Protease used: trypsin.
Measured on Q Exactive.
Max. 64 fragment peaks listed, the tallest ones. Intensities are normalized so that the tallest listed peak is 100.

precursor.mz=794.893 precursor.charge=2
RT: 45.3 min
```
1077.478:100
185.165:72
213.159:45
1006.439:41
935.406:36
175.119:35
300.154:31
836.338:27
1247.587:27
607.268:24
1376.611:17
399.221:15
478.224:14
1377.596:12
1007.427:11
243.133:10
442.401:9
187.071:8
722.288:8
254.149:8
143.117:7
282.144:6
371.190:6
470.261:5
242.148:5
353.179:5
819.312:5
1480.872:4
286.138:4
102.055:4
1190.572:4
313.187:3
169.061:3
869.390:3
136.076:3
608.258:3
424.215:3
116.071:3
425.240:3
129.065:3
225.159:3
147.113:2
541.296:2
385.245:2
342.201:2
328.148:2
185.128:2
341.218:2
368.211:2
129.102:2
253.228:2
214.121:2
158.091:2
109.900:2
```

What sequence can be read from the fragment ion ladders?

In neutral form, the 2+ precursor at m/z 794.893 has a mass of 1587.771 Da.

With water plus a proton (19.018) as the starting point, the y ladder from the C-terminus reads:
y1 175.119: +156.101 = R
y ion 478.224: +303.105 = an open gap
y ion 607.268: +129.044 = E
y ion 722.288: +115.020 = D
y ion 836.338: +114.050 = N
y ion 935.406: +99.068 = V
y ion 1006.439: +71.033 = A
y ion 1077.478: +71.039 = A
y ion 1190.572: +113.094 = L/I
y ion 1247.587: +57.015 = G
y ion 1376.611: +129.024 = E
What is left from the last y ion to MH+: 212.17 = possibly L/I + V

b ions in order from the N-terminus, measured from a proton (1.007):
b2 213.159: +212.152 = possibly L/I + V
b3 342.201: +129.042 = E
b4 399.221: +57.020 = G

Result: <gap 212.152>EGLAAVNDE<gap 303.105>R, incomplete where a mass is shown. I and L are not distinguished.

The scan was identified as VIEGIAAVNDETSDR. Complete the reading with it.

The gap of 212.152 is VI, calculated 212.152.
The gap of 303.105 is TSD, calculated 303.107.
Total: 1587.774 Da calculated, 1587.771 Da from the precursor.

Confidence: near certain, 99%
Matched peaks:
E immonium 102.055
y1-NH3+ 158.091
EG-H2O internal 169.061
y1+ 175.119
IA internal 185.128
a2+ 185.165
EG internal 187.071
b2+ 213.159
GIA internal 242.148
IE internal 243.133
IEG-H2O internal 282.144
IEG internal 300.154
GIAA internal 313.187
b3+ 342.201
EGIA internal 371.190
b4+ 399.221
y4+ 478.224
y5+ 607.268
y6+ 722.288
y7-NH3+ 819.312
y7+ 836.338
y8+ 935.406
y9+ 1006.439
y10+ 1077.478
y11+ 1190.572
y12+ 1247.587
y13+ 1376.611